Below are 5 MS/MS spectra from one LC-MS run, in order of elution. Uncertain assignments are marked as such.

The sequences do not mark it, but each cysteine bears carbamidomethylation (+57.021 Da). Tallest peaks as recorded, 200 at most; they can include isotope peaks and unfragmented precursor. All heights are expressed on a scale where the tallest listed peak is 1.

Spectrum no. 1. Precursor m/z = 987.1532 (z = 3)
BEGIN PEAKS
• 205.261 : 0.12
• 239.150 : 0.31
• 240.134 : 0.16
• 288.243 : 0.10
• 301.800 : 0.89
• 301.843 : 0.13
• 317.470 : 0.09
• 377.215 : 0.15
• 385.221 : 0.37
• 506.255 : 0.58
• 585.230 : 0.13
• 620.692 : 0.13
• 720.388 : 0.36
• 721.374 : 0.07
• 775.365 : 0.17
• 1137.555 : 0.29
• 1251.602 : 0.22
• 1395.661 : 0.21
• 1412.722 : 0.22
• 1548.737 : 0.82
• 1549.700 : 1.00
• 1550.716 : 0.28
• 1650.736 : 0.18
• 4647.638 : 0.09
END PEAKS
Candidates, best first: {"QKQPEKQPSTSATPSNNSNSQTIETTR": 0.60}
Annotation:
- y3, 377.215
- y4, 506.255
- y6, 720.388
- y14, 1548.737
- b3, 385.221
- b2-H2O, 239.150
- b2-NH3, 240.134

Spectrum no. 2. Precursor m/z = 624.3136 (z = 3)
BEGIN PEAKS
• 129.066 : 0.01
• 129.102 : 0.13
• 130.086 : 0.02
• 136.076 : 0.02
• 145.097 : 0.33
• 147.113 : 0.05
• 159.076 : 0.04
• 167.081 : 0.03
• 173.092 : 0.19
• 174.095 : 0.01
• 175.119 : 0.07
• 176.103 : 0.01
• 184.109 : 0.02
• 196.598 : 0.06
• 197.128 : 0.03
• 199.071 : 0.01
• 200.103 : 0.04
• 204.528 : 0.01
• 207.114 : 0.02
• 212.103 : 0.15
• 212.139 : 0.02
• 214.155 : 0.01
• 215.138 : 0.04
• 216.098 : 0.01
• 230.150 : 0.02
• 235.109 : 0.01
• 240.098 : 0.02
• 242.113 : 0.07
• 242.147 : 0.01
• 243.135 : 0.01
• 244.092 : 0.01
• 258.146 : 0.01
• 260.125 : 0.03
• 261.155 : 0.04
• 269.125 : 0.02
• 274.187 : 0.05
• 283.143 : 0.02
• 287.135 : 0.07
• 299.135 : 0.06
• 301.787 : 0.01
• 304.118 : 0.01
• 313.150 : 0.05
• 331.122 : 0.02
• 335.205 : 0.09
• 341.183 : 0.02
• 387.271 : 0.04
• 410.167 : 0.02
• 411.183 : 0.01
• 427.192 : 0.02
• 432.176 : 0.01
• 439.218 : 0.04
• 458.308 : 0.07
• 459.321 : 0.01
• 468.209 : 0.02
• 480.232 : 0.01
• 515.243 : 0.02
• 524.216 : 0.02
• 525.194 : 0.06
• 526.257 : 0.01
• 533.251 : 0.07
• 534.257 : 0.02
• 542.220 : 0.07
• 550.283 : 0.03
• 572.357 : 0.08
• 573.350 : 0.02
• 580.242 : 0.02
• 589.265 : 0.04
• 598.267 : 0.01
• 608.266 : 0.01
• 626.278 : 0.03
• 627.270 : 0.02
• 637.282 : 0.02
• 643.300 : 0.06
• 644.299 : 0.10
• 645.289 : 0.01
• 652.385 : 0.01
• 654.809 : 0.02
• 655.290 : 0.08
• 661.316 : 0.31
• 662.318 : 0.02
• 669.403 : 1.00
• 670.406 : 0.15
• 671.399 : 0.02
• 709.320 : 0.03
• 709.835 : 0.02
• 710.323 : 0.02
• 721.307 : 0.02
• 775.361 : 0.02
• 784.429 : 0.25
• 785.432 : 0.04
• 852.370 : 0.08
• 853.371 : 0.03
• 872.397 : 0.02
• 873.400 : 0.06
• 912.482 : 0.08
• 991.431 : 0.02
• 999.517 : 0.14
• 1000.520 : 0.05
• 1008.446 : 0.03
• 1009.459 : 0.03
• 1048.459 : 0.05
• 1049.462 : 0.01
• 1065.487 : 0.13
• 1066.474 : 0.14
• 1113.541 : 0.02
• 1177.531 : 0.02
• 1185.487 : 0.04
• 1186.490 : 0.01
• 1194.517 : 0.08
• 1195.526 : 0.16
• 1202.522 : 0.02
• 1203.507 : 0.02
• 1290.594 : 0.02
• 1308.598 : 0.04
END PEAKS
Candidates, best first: {"KTSSEQPNSQDPNALVR": 0.99}
Annotation:
- y1, 175.119
- y2, 274.187
- y3, 387.271
- y4, 458.308
- y5, 572.357
- y6, 669.403
- y6++, 335.205
- y7, 784.429
- y8, 912.482
- y9, 999.517
- b2, 230.150
- b5, 533.251
- b6, 661.316
- b8, 872.397
- b9++, 480.232
- b11, 1202.522
- y6-NH3, 652.385
- b2-H2O, 212.139
- b5-H2O, 515.243
- b6-H2O, 643.300
- b6-NH3, 644.299
- b11-NH3, 1185.487
- int. PN-CO, 184.109
- int. PN, 212.103
- int. SQ, 216.098
- int. QD, 244.092
- int. PNS, 299.135
- int. SQD, 331.122
- int. QPNS, 427.192
- int. PNSQD, 542.220
- b5 isotope, 534.257
- b6 isotope, 662.318
- y6 isotope, 670.406
- y7 isotope, 785.432
- y9 isotope, 1000.520
- b11-NH3 isotope, 1186.490

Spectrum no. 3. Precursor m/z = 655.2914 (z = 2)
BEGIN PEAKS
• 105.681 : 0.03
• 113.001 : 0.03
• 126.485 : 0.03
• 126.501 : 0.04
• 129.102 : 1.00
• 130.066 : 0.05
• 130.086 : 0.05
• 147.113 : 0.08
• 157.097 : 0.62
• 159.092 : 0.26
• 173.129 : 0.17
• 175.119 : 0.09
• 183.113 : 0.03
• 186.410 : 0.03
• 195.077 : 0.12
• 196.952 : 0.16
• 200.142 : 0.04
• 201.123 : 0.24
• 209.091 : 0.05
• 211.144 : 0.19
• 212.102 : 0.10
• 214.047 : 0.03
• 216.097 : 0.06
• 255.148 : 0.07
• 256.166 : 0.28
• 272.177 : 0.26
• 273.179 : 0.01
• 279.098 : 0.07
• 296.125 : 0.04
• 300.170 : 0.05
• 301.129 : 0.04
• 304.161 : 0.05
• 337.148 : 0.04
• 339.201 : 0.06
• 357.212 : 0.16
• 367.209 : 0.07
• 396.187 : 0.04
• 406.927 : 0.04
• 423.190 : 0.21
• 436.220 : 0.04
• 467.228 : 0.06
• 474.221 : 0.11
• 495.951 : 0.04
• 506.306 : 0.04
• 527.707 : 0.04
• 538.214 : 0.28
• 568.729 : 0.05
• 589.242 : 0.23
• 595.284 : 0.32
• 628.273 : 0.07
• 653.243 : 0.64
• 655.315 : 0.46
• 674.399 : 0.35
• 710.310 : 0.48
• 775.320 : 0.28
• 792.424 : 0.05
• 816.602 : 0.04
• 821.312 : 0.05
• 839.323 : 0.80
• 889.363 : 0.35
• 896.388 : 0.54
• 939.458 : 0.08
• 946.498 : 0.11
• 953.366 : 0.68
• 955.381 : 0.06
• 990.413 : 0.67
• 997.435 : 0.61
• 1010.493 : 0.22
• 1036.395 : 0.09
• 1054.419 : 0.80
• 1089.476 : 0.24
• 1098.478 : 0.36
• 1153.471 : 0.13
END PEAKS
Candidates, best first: {"NPTTWDQYER": 0.99}
Annotation:
- y1, 175.119
- y2, 304.161
- y3, 467.228
- y4, 595.284
- y5, 710.310
- y6, 896.388
- y7, 997.435
- y8, 1098.478
- b2, 212.102
- b2-NH3, 195.077
- b3-NH3, 296.125
- b4-H2O, 396.187
- imm. W, 159.092

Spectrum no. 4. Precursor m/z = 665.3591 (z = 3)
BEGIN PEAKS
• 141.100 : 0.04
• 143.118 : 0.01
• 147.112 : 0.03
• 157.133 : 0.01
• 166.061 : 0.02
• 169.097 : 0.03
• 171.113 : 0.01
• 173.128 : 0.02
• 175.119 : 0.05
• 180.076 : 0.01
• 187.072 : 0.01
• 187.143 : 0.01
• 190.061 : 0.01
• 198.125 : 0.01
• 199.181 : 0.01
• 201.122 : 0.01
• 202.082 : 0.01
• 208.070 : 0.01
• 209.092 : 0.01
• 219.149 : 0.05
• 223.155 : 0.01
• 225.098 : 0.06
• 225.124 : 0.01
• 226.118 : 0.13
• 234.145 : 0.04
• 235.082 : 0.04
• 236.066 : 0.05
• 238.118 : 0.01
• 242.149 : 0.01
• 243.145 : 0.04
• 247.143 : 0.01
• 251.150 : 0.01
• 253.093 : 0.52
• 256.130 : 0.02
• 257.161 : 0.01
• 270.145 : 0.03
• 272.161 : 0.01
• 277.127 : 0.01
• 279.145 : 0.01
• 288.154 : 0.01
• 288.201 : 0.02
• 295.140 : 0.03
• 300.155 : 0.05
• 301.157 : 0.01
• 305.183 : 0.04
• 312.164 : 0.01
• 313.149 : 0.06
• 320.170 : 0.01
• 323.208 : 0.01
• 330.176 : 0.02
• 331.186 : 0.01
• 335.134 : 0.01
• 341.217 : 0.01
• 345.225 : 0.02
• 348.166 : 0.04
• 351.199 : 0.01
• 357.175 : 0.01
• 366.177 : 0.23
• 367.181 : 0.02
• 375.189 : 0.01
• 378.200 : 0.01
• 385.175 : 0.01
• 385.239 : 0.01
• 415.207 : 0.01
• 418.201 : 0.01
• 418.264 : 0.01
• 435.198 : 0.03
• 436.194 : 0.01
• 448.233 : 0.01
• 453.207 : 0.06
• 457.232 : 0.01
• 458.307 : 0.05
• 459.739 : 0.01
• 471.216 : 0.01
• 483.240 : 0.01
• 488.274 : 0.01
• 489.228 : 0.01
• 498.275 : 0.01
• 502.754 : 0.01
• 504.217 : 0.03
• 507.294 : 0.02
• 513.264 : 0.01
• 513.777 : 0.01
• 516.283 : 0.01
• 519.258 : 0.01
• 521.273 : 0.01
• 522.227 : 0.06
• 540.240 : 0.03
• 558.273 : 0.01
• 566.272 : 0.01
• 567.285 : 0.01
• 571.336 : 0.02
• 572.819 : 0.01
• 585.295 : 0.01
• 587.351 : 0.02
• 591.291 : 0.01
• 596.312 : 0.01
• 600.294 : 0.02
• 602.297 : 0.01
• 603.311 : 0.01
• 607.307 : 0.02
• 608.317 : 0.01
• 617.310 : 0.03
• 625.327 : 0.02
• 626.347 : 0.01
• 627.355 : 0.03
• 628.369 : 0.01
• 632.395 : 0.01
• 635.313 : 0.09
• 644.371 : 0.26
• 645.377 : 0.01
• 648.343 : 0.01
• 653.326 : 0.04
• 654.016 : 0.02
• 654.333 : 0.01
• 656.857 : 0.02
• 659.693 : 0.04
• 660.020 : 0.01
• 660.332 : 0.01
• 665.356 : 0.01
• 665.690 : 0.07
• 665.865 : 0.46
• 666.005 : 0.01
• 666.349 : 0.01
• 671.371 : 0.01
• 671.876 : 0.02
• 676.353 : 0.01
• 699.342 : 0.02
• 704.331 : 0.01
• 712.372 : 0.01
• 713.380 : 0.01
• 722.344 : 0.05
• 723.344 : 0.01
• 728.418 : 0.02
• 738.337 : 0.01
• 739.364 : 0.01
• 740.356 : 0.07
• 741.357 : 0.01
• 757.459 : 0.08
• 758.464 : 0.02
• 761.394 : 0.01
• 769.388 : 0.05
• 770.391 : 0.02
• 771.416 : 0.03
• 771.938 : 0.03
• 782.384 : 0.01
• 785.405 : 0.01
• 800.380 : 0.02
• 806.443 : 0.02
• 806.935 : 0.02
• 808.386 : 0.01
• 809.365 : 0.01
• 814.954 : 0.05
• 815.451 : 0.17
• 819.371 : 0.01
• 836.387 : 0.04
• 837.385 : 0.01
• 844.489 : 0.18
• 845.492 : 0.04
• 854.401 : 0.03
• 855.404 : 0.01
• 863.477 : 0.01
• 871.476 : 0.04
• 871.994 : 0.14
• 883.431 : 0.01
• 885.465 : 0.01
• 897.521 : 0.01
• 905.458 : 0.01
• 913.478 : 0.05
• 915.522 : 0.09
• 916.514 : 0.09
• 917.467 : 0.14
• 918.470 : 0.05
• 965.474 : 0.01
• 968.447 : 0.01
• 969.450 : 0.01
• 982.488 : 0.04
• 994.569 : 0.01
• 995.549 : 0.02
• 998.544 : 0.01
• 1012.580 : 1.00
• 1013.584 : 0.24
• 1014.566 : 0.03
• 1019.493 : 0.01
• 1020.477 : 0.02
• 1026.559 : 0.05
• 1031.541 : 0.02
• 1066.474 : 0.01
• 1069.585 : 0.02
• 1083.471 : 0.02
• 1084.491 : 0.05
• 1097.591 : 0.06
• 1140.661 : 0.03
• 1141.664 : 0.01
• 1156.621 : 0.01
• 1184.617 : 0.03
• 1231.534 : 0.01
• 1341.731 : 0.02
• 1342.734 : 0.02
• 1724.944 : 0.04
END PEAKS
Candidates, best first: {"DHLSSLSNKPASIGELAVR": 0.99}
Annotation:
- y1, 175.119
- y3, 345.225
- y4, 458.307
- y5, 587.351
- y6, 644.371
- y7, 757.459
- y8, 844.489
- y9, 915.522
- y10, 1012.580
- y11, 1140.661
- y13, 1341.731
- y13++, 671.371
- y16++, 814.954
- b2, 253.093
- b3, 366.177
- b4, 453.207
- b5, 540.240
- b6, 653.326
- b7, 740.356
- b8, 854.401
- b9, 982.488
- y2-NH3, 257.161
- y9-H2O, 897.521
- y10-H2O, 994.569
- y10-NH3, 995.549
- y10-NH3++, 498.275
- y16-NH3++, 806.443
- y17-NH3, 1724.944
- b2-H2O, 235.082
- b3-H2O, 348.166
- b4-H2O, 435.198
- b5-H2O, 522.227
- b6-H2O, 635.313
- b7-H2O, 722.344
- b8-H2O, 836.387
- b9-NH3, 965.474
- b9-NH3++, 483.240
- b11-NH3++, 567.285
- a2, 225.098
- a6, 625.327
- precursor+++, 665.356
- int. IG-CO, 143.118
- int. PA, 169.097
- int. IG, 171.113
- int. LS-CO, 173.128
- int. GE, 187.072
- int. LS, 201.122
- int. SN, 202.082
- int. HL-CO, 223.155
- int. PAS-H2O, 238.118
- int. NK, 243.145
- int. HL, 251.150
- int. PAS, 256.130
- int. LSS-H2O, 270.145
- int. ASI, 272.161
- int. LSS, 288.154
- int. IGE, 300.155
- int. SNK-H2O, 312.164
- int. SNK, 330.176
- int. SSLS, 375.189
- int. IGE isotope, 301.157
- b3 isotope, 367.181
- y6 isotope, 645.377
- b6 isotope, 654.333
- b7-H2O isotope, 723.344
- b7 isotope, 741.357
- y7 isotope, 758.464
- b8-H2O isotope, 837.385
- y8 isotope, 845.492
- b8 isotope, 855.404
- y10 isotope, 1013.584
- y11 isotope, 1141.664
- y13 isotope, 1342.734

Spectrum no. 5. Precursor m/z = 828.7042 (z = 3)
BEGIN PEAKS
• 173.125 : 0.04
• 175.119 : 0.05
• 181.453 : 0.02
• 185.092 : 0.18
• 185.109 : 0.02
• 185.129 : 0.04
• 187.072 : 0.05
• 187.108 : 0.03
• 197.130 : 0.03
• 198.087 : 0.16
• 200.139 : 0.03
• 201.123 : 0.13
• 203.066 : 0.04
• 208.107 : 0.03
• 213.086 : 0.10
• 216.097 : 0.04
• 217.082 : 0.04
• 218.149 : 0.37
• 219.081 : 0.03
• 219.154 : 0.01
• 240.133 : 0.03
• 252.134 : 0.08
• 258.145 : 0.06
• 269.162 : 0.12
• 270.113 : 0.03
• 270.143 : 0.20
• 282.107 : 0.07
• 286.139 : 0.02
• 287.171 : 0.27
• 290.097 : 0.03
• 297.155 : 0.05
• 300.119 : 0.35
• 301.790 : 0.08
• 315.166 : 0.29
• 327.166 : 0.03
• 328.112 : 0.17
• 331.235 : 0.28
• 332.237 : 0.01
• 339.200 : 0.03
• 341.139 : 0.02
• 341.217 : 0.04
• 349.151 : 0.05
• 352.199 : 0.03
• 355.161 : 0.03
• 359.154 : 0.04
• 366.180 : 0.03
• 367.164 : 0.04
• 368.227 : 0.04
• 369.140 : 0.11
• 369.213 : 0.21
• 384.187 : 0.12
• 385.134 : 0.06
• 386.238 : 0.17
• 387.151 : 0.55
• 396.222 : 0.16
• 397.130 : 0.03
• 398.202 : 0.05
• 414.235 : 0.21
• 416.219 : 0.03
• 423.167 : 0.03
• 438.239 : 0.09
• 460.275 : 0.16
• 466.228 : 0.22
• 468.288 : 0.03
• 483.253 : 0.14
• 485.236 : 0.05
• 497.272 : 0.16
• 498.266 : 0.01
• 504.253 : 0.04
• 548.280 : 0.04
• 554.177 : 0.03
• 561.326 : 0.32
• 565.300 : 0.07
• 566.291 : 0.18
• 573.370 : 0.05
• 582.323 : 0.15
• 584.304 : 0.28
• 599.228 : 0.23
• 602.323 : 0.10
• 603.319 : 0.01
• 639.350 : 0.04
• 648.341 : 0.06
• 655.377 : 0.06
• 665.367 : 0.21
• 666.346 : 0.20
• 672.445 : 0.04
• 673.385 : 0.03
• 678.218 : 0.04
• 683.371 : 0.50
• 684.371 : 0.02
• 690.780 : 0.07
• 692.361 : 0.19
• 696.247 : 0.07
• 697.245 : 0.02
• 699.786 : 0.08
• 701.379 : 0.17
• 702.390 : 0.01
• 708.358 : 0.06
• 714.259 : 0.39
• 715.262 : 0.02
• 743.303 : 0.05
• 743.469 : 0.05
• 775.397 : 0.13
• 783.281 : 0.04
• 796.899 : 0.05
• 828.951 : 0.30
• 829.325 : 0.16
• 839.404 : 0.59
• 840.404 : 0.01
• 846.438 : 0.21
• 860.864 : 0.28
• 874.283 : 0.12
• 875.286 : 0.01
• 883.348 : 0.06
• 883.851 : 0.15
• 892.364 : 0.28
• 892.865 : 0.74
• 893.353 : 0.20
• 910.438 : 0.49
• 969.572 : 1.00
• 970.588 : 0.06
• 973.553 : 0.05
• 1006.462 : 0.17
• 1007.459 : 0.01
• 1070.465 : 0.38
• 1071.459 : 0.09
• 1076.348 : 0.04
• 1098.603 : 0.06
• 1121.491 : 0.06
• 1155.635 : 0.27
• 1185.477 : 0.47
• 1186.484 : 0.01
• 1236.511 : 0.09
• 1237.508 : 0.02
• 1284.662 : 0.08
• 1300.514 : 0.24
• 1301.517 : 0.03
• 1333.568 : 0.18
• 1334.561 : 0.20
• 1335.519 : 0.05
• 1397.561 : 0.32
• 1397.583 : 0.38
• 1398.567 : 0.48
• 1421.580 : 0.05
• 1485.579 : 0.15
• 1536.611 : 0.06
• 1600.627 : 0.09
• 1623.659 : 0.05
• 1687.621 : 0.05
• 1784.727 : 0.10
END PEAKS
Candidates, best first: {"GTGVVTSVPSDSPDDCAMM[Oxidation]TELAK": 0.50, "GTGVVTSVPSDSPDDCAM[Oxidation]MTELAK": 0.50}
These differ only in where the modification sits.
Annotation under the best match:
- y2, 218.149
- y3, 331.235
- y4, 460.275
- y5, 561.326
- y6, 708.358
- y7, 839.404
- y8, 910.438
- y9, 1070.465
- y10, 1185.477
- y11, 1300.514
- y12, 1397.583
- y16++, 892.364
- b3, 216.097
- b4, 315.166
- b5, 414.235
- b7, 602.323
- b8, 701.379
- y2-H2O, 200.139
- y2-NH3, 201.123
- y7-CH4SO, 775.397
- y8-CH4SO, 846.438
- y9-CH4SO, 1006.462
- y10-CH4SO, 1121.491
- y12-CH4SO, 1333.568
- y12-NH3++, 690.780
- y16-H2O++, 883.348
- y16-NH3++, 883.851
- b3-H2O, 198.087
- b4-H2O, 297.155
- b5-H2O, 396.222
- b6-H2O, 497.272
- b7-H2O, 584.304
- b8-H2O, 683.371
- a4, 287.171
- a5, 386.238
- a8, 673.385
- int. TGV-H2O, 240.133
- int. TGV, 258.145
- int. PSD-H2O, 282.107
- int. SDS, 290.097
- int. PSD, 300.119
- int. PDD, 328.112
- int. PSDS, 387.151
- int. PSDSPD, 599.228
- y2 isotope, 219.154
- y3 isotope, 332.237
- b8-H2O isotope, 684.371
- y7 isotope, 840.404
- y9-CH4SO isotope, 1007.459
- y9 isotope, 1071.459
- y10 isotope, 1186.484
- y11 isotope, 1301.517
- y12-CH4SO isotope, 1334.561

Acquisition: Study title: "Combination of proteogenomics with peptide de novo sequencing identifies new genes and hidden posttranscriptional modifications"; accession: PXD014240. This sample is of Sordaria macrospora origin. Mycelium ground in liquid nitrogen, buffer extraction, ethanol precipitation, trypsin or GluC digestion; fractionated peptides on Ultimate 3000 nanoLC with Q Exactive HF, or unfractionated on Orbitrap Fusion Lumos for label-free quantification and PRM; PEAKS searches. Sample details: strain: R19027 (wild type); genotype: wild type; genome: PRJNA391581; material: mycelium; time: 7 days; medium: BMM liquid medium; method: trypsin digestion, pH 8. The protein sample was treated with trypsin for digestion.